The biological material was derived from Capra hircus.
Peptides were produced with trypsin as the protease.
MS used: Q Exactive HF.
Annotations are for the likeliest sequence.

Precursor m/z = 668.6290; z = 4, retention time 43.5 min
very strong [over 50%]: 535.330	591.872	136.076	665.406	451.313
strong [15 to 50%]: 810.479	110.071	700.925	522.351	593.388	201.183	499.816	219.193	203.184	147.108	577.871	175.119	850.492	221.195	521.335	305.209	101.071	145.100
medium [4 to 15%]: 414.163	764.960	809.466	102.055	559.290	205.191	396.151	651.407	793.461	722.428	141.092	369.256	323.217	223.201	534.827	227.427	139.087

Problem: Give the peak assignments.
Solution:
y1: 451.313
y2: 522.351
y3: 593.388
y4: 722.428
y5: 809.466
b1++: 369.256
b3++: 499.816
b4++: 535.330
b5++: 591.872
b6++: 665.406
b7++: 700.925
b8++: 764.960
b9++: 793.461
b10++: 850.492
imm Q: 101.071
imm E: 102.055
imm Y: 136.076
cleaved tag: 305.209

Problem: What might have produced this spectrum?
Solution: [iTRAQ8plex]-K[iTRAQ8plex]FNALFAQGNYSEAAK[iTRAQ8plex] (near certain)

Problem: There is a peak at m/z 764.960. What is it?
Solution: mz=764.960; ion=b8++; description=the first 8 residues (KFNALFAQ), charge 2+

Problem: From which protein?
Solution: Clathrin heavy chain (CLTC, A0A452G538), residues 367 to 382 (shared; other genes: 4).